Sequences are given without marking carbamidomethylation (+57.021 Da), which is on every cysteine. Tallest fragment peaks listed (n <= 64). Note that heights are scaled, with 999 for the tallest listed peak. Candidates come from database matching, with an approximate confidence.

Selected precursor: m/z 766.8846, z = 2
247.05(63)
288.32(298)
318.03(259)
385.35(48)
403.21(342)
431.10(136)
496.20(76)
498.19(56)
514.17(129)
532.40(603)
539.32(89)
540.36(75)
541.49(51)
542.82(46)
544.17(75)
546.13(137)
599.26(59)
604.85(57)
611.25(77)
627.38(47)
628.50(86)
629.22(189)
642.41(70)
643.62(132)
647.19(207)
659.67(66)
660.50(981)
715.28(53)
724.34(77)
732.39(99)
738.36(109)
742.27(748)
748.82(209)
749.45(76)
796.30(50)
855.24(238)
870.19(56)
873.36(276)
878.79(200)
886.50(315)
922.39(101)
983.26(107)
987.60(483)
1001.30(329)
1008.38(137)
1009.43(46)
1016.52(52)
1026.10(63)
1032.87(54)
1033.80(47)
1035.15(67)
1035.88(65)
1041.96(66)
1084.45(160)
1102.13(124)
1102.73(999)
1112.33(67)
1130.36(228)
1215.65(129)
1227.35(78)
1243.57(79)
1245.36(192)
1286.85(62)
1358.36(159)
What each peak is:
1102.73,y9
660.50,y5
742.27,b7-H2O
532.40,y4
987.60,y8
403.21,y3
1001.30,b9
886.50,y7
288.32,y2
873.36,b8
318.03,b3
855.24,b8-H2O
1130.36,b10
647.19,b6
1245.36,b11
629.22,b6-H2O
1084.45,y9-H2O
1358.36,b12
546.13,b5
431.10,b4
514.17,y4-H2O
1215.65,y10
983.26,b9-H2O
1227.35,b11-H2O
1112.33,b10-H2O
247.05,b2
Peptide: MDAIDTILQEDLR - 0.99
Mods: none
Formula: C64H109N17O24S
Calculated mass: 1531.7552 Da
Precursor error: -0.4 ppm
Explained intensity: 72%
Cleavages seen: 10 of 12
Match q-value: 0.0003
Precursor neutral mass: 1531.755 Da

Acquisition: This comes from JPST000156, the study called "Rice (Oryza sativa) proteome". The sample analysed here came from Oryza sativa. Recorded for this sample: material: undifferentiated cultured cells; extract: tryptic digest. Enzyme: trypsin. Data were collected on LTQ Orbitrap. Low-resolution MS/MS; allow 0.5 m/z on fragment masses.